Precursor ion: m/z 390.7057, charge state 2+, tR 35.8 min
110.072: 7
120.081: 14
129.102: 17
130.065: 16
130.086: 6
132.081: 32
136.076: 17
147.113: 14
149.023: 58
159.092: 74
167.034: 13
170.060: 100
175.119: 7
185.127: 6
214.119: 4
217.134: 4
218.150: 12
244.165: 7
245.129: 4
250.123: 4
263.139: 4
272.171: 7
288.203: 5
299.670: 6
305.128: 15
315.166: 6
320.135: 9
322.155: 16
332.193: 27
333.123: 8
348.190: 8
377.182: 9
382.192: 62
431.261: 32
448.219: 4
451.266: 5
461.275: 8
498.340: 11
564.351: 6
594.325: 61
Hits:
1) WYVNAK (0.99)
PTMs: none; Molecular formula: C38H53N9O9; Calculated monoisotopic mass: 779.3966 Da; Error: +0.3 ppm; Cleavages seen: 5 of 5; From protein: Phospholipase D1 (PLD1, Q13393); Neutral mass: 779.397 Da; Stretches of unproven order: none
Interpreted peaks:
110.072: 7 (n/a)
120.081: 14 (n/a)
129.102: 17 (y1-H2O)
130.065: 16 (n/a)
130.086: 6 (y1-NH3)
132.081: 32 (n/a)
136.076: 17 (imm. Y)
147.113: 14 (y1)
149.023: 58 (n/a)
159.092: 74 (imm. W)
167.034: 13 (n/a)
170.060: 100 (n/a)
175.119: 7 (n/a)
185.127: 6 (n/a)
214.119: 4 (int. VN)
217.134: 4 (n/a)
218.150: 12 (y2)
244.165: 7 (n/a)
245.129: 4 (n/a)
250.123: 4 (n/a)
263.139: 4 (int. YV)
272.171: 7 (n/a)
288.203: 5 (n/a)
299.670: 6 (n/a)
305.128: 15 (n/a)
315.166: 6 (y3-NH3)
320.135: 9 (n/a)
322.155: 16 (a2)
332.193: 27 (y3)
333.123: 8 (n/a)
348.190: 8 (n/a)
377.182: 9 (int. YVN)
382.192: 62 (prec-NH3++)
431.261: 32 (y4)
448.219: 4 (int. YVNA)
451.266: 5 (n/a)
461.275: 8 (n/a)
498.340: 11 (n/a)
564.351: 6 (n/a)
594.325: 61 (y5)

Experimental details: The origin of the sample is Homo sapiens. The sample: material: cells; strain: 143B.TK- and its rho0 derivative (mixed); method: SILAC labelling, Q Exactive; silac mix: rho0 cells versus parental 143B.TK- cells. Proteolysis was carried out with trypsin. Fragmentation mode: HCD.